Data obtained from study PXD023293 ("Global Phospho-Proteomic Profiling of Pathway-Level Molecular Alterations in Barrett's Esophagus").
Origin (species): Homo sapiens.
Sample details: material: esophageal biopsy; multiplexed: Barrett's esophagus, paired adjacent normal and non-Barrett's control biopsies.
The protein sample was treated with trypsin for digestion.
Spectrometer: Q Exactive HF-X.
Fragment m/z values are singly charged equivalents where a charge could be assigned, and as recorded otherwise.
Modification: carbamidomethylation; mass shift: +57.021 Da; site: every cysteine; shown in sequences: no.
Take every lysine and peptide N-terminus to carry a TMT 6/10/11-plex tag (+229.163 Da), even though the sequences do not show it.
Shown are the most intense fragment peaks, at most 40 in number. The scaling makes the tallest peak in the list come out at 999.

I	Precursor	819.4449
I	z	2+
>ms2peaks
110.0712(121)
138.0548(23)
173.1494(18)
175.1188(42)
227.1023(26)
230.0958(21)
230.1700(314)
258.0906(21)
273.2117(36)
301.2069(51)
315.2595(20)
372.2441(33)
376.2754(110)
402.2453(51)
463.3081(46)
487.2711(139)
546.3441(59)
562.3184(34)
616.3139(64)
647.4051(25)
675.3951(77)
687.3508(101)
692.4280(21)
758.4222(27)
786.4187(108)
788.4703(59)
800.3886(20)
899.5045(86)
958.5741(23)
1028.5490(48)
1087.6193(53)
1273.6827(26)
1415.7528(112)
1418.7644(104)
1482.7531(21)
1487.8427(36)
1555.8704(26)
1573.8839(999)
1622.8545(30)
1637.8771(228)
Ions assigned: tag ion = 230.1700; p = 1637.8771; b3 = 487.2711; y1 = 376.2754; b6 = 786.4187; b5 = 687.3508; b7 = 899.5045; b4 = 616.3139; y5-CH4SO = 788.4703; y3-CH4SO = 546.3441; y8-CH4SO = 1087.6193; b1 = 301.2069; b8 = 1028.5490; y2 = 463.3081; a1 = 273.2117; b2 = 372.2441; a6 = 758.4222; y10-CH4SO = 1273.6827; y7-CH4SO = 958.5741
Candidate sequences:
  AADEAVIEM[+15.9949]SK	0.99
Cleavages seen: 10 of 10; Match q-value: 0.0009; Source protein: Calcium-activated chloride channel regulator 4 (CLCA4, Q14CN2); Position in protein: 441-451; Taxon: Homo sapiens; Observed mass: 1636.875 Da; Residues the ladder does not order: none